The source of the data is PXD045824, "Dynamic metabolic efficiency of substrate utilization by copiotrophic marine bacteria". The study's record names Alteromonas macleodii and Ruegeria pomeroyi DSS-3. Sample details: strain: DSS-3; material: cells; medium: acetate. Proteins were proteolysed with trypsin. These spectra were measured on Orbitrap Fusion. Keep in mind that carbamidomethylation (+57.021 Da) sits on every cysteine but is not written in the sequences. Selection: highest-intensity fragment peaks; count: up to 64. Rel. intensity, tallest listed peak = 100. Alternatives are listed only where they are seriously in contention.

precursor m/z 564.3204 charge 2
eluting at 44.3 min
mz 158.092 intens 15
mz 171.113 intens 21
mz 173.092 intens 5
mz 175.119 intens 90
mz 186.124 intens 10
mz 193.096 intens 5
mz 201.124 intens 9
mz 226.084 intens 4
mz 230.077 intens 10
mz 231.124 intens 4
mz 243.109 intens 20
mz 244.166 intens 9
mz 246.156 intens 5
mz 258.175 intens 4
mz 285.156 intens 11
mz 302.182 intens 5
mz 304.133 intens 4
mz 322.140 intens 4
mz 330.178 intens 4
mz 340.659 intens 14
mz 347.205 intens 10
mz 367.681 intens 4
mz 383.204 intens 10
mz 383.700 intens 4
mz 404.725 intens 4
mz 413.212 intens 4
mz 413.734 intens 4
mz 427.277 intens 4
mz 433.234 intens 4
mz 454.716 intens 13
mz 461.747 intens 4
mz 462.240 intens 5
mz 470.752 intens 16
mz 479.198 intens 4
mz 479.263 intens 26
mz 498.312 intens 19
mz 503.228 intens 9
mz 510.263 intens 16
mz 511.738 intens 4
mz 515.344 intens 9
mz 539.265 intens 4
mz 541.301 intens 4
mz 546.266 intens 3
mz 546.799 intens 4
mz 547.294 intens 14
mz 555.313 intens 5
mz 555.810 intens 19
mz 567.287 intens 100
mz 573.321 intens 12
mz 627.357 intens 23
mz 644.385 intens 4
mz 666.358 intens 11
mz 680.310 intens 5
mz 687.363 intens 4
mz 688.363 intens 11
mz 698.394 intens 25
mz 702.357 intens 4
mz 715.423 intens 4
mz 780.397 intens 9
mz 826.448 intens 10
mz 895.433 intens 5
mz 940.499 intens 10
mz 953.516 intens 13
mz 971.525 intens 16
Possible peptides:
  GLNQAEALRR - fairly confident, 90%
Chemical formula: C46H82N18O15 | Precursor mass error: +4.9 ppm | Share of listed intensity explained: 47% | Backbone bonds with an ion: 6 of 9 | Observed mass: 1126.626 Da | Residues the ladder does not order: G1-L2, A7-R9
Matched peaks:
175.119 → y1+
479.263 → y8++
698.394 → y6-NH3+
627.357 → y5-NH3+
171.113 → b2+
243.109 → int. NQ
498.312 → y4-NH3+
555.810 → parent-NH3++
470.752 → y8-NH3++
158.092 → y1-NH3+
953.516 → b9+
285.156 → b3+
826.448 → y7-NH3+
940.499 → y8-NH3+
515.344 → y4+
555.313 → parent-H2O++
427.277 → y3-NH3+
413.212 → b4+
644.385 → y5+
715.423 → y6+
413.734 → y7-NH3++
Likely co-fragmented peptide: AGGKHNDLDNVGYTAR (3+, m/z 563.27): y2+ 246.156, y3+ 347.205, y5+ 567.287, y6+ 666.358, b7+ 680.310, y7+ 780.397, y8+ 895.433